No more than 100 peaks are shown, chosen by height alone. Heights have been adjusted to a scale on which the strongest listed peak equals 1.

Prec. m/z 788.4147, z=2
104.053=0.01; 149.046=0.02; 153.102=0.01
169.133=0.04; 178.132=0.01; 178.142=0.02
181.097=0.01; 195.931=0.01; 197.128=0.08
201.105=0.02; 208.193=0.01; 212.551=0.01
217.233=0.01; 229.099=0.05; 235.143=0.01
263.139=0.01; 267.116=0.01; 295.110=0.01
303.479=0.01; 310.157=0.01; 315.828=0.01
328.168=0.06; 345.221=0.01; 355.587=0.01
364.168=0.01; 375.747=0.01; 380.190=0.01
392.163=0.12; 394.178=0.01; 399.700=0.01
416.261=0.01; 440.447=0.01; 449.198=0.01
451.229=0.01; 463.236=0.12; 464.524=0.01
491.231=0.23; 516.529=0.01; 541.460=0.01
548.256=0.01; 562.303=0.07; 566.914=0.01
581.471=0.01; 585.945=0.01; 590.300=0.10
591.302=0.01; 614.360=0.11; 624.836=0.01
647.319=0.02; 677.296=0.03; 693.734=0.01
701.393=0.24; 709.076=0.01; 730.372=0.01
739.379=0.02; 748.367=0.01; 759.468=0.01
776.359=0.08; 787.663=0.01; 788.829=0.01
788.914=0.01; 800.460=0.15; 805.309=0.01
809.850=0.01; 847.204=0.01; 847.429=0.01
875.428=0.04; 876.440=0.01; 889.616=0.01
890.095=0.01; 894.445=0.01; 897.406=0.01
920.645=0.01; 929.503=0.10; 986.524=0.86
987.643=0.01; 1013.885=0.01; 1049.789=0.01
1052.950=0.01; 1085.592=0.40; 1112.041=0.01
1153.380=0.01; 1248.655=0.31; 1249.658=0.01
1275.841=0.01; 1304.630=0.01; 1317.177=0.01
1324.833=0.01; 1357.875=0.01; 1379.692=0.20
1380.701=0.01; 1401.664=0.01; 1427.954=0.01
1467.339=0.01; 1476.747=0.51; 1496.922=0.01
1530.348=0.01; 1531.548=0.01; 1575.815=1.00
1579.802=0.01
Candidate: VPMYVGEVSPTALRG
Chance of being right: 99%
Chemical formula: C70H114N18O21S; Calculated monoisotopic mass: 1574.8127 Da; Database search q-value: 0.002; Protein match: Solute carrier family 2, facilitated glucose transporter member 1 (SLC2A1, P11166); Species: Homo sapiens; Measured neutral mass: 1574.815 Da; Stretches of unproven order: P10-T11, L13-G15
Labelled peaks:
| m/z | ion |
|---|---|
| 104.053 | immonium M |
| 169.133 | a2 |
| 197.128 | b2 |
| 201.105 | internal-PM-CO |
| 229.099 | internal-PM |
| 235.143 | internal-YV-CO |
| 263.139 | internal-YV |
| 267.116 | internal-MY-CO |
| 295.110 | internal-MY |
| 310.157 | b3-H2O |
| 328.168 | b3 |
| 345.221 | y3 |
| 392.163 | internal-PMY |
| 394.178 | internal-MYV |
| 416.261 | y4 |
| 449.198 | internal-YVGE |
| 463.236 | a4 |
| 491.231 | b4 |
| 548.256 | internal-PMYVG |
| 562.303 | a5 |
| 590.300 | b5 |
| 591.302 | b5 isotope |
| 614.360 | y6 |
| 624.836 | y12++ |
| 647.319 | b6 |
| 677.296 | internal-PMYVGE |
| 701.393 | y7 |
| 748.367 | a7 |
| 776.359 | b7 |
| 800.460 | y8 |
| 875.428 | b8 |
| 929.503 | y9 |
| 986.524 | y10 |
| 1085.592 | y11 |
| 1248.655 | y12 |
| 1249.658 | y12 isotope |
| 1379.692 | y13 |
| 1380.701 | y13 isotope |
| 1476.747 | y14 |
| 1575.815 | precursor |

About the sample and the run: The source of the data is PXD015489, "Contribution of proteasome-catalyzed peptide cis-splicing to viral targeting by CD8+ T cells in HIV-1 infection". The sample derives from Homo sapiens. Conditions of this sample: strain: C8166; material: T cell line cells; treatment: HIV-1 IIIB infection; extract: HLA class I-bound peptides (W6/32 immunoprecipitation). Sample preparation did not include digestion with a protease. The spectra were recorded on Orbitrap Fusion Lumos.